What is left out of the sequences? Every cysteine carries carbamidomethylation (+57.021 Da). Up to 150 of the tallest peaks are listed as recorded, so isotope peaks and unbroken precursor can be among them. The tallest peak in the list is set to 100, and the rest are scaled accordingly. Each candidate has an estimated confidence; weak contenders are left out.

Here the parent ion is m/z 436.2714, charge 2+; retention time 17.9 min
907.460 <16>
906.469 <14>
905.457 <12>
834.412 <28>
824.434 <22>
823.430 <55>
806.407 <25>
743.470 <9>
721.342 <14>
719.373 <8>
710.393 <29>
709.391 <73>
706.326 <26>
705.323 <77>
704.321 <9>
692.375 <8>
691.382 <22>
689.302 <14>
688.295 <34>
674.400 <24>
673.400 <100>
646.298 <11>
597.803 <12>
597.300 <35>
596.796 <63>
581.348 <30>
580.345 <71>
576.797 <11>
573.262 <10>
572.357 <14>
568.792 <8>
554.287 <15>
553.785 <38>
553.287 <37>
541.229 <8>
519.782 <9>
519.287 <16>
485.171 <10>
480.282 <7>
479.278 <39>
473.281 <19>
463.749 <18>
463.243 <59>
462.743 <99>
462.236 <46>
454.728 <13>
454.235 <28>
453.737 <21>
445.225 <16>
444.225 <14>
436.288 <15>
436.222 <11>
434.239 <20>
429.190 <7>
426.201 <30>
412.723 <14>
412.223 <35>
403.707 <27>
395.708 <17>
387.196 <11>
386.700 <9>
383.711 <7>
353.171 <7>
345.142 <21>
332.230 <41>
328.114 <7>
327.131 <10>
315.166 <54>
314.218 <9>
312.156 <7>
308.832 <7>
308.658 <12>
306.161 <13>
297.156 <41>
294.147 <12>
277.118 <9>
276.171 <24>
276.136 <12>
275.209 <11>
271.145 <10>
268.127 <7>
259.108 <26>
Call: VVTVNIAR [90%]
Modifications: none
Theoretical neutral mass: 870.5287 Da
Error: -0.5 ppm
Matched intensity: 8%
Backbone bonds with an ion: 3 of 7
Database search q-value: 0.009
Source protein: Phosphoribosyltransferase domain-containing protein (MXAN_5071, Q1D298)
Observed mass: 870.528 Da
Residues the ladder does not order: N5-R8
Peaks accounted for: 473.28 = y4, 572.36 = y5, 673.40 = y6, 674.40 = y6+i
Likely co-fragmented peptide: GKEFQDITNETFKGK, charge 4, m/z 436.22; its peaks: 315.17 = b3, 332.23 = y3, 462.24 = b4, 580.35 = y5, 705.32 = b6, 709.39 = y6, 823.43 = y7

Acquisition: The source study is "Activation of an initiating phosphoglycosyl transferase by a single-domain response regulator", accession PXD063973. This sample is of Myxococcus xanthus DK 1622 origin. Sample conditions: strain: DK1622 background; material: cells. For digestion, trypsin was used. Fragmentation: HCD; instrument: Orbitrap Exploris 480.